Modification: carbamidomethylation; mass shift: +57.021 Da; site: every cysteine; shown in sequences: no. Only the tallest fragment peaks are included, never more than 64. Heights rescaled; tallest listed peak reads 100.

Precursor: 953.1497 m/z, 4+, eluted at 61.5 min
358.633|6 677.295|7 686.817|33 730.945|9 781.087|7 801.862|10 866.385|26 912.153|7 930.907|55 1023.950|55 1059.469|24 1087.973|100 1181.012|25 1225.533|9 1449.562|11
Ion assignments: 686.817 is y12++, 801.862 is y14++, 866.385 is y15++, 930.907 is y16++, 1023.950 is y17++, 1059.469 is y18++, 1087.973 is y19++, 1181.012 is y20++, 1449.562 is b12
Candidate: DPSK[GG]TSSWEDDSWGAWEETEPREPEEEGNTSK, high
Elemental formula: C160H229N43O66
Calculated monoisotopic mass: 3808.5885 Da
Mass error: -4.9 ppm
Backbone bonds with an ion: 8 of 31
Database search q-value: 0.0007
Source protein: Rab3 GTPase-activating protein non-catalytic subunit (Rab3gap2, Q8BMG7)
Measured neutral mass: 3808.570 Da
Order not shown by the fragments: D1-S12, T19-E20, P21-K32

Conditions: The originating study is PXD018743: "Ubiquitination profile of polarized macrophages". Derived from Mus musculus. Conditions of this sample: material: macrophages; treatment: lipopolysaccharide; extract: K-ε-GG ubiquitin remnant peptide enrichment. The protein sample was treated with trypsin for digestion. The instrument in this experiment was Q Exactive; ions were fragmented by HCD.